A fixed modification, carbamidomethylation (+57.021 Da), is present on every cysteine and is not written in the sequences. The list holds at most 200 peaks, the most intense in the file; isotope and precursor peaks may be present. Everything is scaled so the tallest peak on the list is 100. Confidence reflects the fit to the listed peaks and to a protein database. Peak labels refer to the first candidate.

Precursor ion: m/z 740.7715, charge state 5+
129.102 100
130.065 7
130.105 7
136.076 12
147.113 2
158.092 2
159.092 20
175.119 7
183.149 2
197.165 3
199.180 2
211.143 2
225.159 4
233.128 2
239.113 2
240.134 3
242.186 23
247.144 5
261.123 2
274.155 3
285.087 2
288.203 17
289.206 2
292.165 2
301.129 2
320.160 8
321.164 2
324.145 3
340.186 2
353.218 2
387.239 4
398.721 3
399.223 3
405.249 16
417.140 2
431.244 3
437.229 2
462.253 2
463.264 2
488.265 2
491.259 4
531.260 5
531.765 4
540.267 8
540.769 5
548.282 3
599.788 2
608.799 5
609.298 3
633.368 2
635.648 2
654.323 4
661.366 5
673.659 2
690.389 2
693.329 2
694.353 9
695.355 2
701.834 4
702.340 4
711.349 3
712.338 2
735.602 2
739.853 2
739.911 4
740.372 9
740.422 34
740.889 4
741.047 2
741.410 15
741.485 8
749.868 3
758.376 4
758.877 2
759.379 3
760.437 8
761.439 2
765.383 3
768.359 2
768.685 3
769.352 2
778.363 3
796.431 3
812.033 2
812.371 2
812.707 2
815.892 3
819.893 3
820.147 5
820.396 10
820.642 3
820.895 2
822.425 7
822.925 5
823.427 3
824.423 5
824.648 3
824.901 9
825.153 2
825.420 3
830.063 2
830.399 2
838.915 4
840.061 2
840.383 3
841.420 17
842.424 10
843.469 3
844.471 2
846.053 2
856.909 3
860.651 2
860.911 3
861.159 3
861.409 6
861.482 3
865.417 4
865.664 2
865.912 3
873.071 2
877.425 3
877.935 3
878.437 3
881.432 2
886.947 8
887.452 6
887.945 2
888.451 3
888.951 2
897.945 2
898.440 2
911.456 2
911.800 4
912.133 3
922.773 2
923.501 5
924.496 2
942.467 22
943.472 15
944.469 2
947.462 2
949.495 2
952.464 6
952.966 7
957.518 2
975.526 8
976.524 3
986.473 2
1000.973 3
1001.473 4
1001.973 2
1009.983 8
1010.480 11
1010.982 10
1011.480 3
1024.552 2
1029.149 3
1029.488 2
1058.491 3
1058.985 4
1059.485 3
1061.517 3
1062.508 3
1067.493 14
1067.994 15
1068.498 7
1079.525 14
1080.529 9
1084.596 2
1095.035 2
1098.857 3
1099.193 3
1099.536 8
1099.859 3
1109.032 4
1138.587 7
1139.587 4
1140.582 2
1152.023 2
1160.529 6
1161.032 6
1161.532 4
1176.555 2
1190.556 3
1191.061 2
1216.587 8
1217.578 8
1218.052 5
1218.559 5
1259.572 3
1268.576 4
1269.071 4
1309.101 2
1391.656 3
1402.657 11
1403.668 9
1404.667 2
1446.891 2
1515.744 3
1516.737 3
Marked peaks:
175.119  y1 +R
288.203  y2 +L
694.353  y5 +YNE
841.420  y6 +F
942.467  y7 +T
1079.525  y8 +H
540.267  y8(2+)
1216.587  y9 +H
608.799  y9(2+)
1402.657  y10 +W
701.834  y10(2+)
1515.744  y11 +I
758.376  y11(2+)
822.425  y12(2+) +K
886.947  y13(2+) +E
952.464  y14(2+) +M
1009.983  y15(2+) +D
673.659  y15(3+)
1067.493  y16(2+) +D
1160.529  y17(2+) +W
812.033  y18(3+) +N
1098.857  y26(3+)
242.186  b2 +LK
405.249  b3 +Y
633.368  b11(2+)
690.389  b12(2+) +N
158.092  y1-NH3
1061.517  y8-H2O
531.260  y8-H2O(2+)
599.788  y9-H2O(2+)
693.329  y10-NH3(2+)
749.868  y11-NH3(2+)
877.935  y13-H2O(2+)
1000.973  y15-H2O(2+)
1058.491  y16-H2O(2+)
1058.985  y16-NH3(2+)
1152.023  y17-NH3(2+)
1259.572  y19-NH3(2+)
225.159  b2-NH3
387.239  b3-H2O
183.149  int. PI-CO
211.143  int. PI
233.128  int. YP-CO
239.113  int. HT
261.123  int. YP
292.165  int. KY
301.129  int. NW
324.145  int. WH
340.186  int. PIE
417.140  int. WDD
437.229  int. IWH
136.076  immonium Y
159.092  immonium W
289.206  y2+i
531.765  y8-H2O(2+)+i
540.769  y8(2+)+i
609.298  y9(2+)+i
695.355  y5+i
702.340  y10(2+)+i
758.877  y11(2+)+i
759.379  y11(2+)+2i
812.371  y18(3+)+i
812.707  y18(3+)+2i
822.925  y12(2+)+i
823.427  y12(2+)+2i
842.424  y6+i
878.437  y13-H2O(2+)+i
887.452  y13(2+)+i
943.472  y7+i
944.469  y7+2i
952.966  y14(2+)+i
1001.473  y15-H2O(2+)+i
1001.973  y15-H2O(2+)+2i
1010.480  y15(2+)+i
1010.982  y15(2+)+2i
1011.480  y15(2+)+3i
1059.485  y16-NH3(2+)+i
1067.994  y16(2+)+i
1068.498  y16(2+)+2i
1080.529  y8+i
1099.193  y26(3+)+i
1099.536  y26(3+)+2i
1161.032  y17(2+)+i
1161.532  y17(2+)+2i
1403.668  y10+i
1404.667  y10+2i
1516.737  y11+i
Peptide call: LKYPIEHGIITNWDDMEKIWHHTFYNELR at M+1
Confidence in the match: 50%
Other candidates: LKYPIEHGIITN(deam)WDDMEKIWHHTFYNELR (40%)

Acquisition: Sample species: Homo sapiens. Sample details: clinical group: histologically normal; time: adult; material: natural killer cells; extract: basic reversed-phase peptide fractionation; method: basic reversed-phase fractionation, LTQ Orbitrap Elite; fraction: 09. Ions fragmented via HCD.